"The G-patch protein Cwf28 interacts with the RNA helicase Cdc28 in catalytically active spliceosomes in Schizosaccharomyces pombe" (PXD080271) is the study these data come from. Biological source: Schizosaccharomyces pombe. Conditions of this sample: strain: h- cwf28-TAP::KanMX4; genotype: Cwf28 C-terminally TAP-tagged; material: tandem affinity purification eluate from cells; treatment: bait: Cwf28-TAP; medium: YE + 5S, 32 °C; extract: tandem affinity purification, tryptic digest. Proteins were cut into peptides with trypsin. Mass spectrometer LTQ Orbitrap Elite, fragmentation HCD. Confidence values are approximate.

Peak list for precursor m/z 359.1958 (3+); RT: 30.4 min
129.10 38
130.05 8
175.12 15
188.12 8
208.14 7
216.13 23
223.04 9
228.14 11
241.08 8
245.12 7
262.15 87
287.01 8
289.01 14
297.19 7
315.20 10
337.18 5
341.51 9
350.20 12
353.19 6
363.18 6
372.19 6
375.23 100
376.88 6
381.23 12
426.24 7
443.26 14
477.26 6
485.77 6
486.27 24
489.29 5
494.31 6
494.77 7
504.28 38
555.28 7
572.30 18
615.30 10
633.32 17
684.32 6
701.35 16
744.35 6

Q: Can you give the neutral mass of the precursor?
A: 1074.566 Da [(m/z − 1.00728) × 3].

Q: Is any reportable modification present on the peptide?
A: No.

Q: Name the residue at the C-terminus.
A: Arginine, R.

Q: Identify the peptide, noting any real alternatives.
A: SKVQEEISR, probability 0.99

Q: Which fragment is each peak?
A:
ion	m/z
y1	175.12
y3^2	188.12
b2	216.13
internal-VQ	228.14
y2-17	245.12
y2	262.15
b3-18	297.19
b3	315.20
precursor-18^3	353.19
y6-18^2	372.19
y3	375.23
b4-17	426.24
b4	443.26
y8-18^2	485.77
y4-18	486.27
y8^2	494.77
y4	504.28
b5-17	555.28
b5	572.30
y5-18	615.30
y5	633.32
b6-17	684.32
b6	701.35
y6-17	744.35